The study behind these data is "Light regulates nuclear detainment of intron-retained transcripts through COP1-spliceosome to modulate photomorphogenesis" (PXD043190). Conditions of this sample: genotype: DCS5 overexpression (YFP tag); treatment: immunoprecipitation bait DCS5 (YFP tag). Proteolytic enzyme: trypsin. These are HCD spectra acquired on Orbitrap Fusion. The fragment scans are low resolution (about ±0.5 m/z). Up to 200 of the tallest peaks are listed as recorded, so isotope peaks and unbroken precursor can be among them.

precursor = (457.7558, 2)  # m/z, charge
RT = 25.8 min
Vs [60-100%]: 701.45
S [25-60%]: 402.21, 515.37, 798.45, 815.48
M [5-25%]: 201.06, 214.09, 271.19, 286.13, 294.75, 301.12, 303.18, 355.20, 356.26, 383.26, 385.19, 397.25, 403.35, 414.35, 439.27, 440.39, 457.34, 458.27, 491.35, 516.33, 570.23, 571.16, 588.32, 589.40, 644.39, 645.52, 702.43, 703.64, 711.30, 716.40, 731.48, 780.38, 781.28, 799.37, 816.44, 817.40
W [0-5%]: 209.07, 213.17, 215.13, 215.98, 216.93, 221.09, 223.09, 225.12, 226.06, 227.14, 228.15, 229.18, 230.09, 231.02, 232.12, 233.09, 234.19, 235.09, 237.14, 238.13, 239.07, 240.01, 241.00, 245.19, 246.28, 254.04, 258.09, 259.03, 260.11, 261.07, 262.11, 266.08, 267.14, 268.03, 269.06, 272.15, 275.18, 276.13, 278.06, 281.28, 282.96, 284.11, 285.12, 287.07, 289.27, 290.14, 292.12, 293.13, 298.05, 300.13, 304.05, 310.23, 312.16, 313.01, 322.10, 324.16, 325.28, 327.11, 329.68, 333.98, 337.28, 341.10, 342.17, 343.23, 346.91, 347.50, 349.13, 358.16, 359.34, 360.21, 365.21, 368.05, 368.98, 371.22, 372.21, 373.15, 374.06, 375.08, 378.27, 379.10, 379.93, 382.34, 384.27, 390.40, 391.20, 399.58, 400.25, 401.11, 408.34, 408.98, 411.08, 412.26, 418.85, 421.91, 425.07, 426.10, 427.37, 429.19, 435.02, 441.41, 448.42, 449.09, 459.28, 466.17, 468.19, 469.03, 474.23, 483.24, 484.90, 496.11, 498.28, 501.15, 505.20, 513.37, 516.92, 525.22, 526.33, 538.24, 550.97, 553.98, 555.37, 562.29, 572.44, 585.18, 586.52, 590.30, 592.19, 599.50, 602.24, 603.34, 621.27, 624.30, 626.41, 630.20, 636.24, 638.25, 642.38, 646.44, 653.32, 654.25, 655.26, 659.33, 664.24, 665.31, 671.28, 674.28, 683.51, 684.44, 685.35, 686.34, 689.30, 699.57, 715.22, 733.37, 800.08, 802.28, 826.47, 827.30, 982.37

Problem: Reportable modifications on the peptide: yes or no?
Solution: No, nothing to report.

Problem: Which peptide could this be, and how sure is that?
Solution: VNGEIVQR [very strong, 99%]

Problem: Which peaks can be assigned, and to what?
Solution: b(2) at 214.09, b(3) at 271.19, y(2)-NH3 at 286.13, y(2) at 303.18, b(4)-NH3 at 383.26, b(4) at 400.25, y(3) at 402.21, b(5) at 513.37, y(4) at 515.37, y(4) M+1 at 516.33, y(5) at 644.39, y(6) at 701.45, y(6) M+1 at 702.43, y(7)-NH3 at 798.45, y(7)-NH3 M+1 at 799.37, y(7) at 815.48, y(7) M+1 at 816.44

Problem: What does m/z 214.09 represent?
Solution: m/z 214.09 is identified as b(2), representing the first 2 residues (VN), charge 1+.

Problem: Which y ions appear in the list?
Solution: y2, y3, y4, y5, y6 and y7.

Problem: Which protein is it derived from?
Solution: Multiple organellar RNA editing factor 2, chloroplastic (MORF2, O22793), residues 177 to 184 (shared; other genes: 6).

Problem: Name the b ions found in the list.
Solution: b2, b3, b4 and b5.